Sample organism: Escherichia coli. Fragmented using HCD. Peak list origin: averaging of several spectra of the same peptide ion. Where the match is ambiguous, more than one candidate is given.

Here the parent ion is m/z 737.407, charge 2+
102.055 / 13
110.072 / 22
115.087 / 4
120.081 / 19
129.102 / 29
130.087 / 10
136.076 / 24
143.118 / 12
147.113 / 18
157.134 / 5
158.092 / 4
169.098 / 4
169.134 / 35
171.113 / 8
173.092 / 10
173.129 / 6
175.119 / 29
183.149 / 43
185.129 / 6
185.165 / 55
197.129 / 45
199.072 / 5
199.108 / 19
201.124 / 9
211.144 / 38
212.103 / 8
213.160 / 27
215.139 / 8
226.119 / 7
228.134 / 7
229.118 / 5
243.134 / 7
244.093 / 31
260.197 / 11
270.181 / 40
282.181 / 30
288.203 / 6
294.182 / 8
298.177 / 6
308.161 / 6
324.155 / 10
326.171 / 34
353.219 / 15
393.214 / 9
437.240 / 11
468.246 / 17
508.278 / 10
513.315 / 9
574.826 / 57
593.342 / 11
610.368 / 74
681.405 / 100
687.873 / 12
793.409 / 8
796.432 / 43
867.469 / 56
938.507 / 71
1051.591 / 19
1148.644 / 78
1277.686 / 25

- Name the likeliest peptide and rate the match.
  1. VPEPLAADAPPQLR (confidence 99%)

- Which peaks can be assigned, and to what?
  * 102.055 = immonium E
* 157.134 = int LA-CO
* 158.092 = y1-NH3+
* 169.098 = int AP
* 169.134 = a2+
* 175.119 = y1+
* 183.149 = int PL-CO
* 185.129 = int LA
* 197.129 = b2+
* 211.144 = int PL
* 226.119 = int PQ
* 282.181 = int PLA
* 288.203 = y2+
* 298.177 = a3+
* 308.161 = b3-H2O+
* 324.155 = int PEP
* 326.171 = b3+
* 353.219 = int PLAA
* 437.240 = int PEPL
* 468.246 = int PLAAD
* 508.278 = int PEPLA
* 513.315 = y4+
* 574.826 = y11++
* 593.342 = y5-NH3+
* 610.368 = y5+
* 681.405 = y6+
* 687.873 = y13++
* 793.409 = b8+
* 796.432 = y7+
* 867.469 = y8+
* 938.507 = y9+
* 1051.591 = y10+
* 1148.644 = y11+
* 1277.686 = y12+

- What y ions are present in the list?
  y1, y2, y4, y5, y6, y7, y8, y9, y10, y11, y12 and y13.

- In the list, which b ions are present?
  b2, b3 and b8.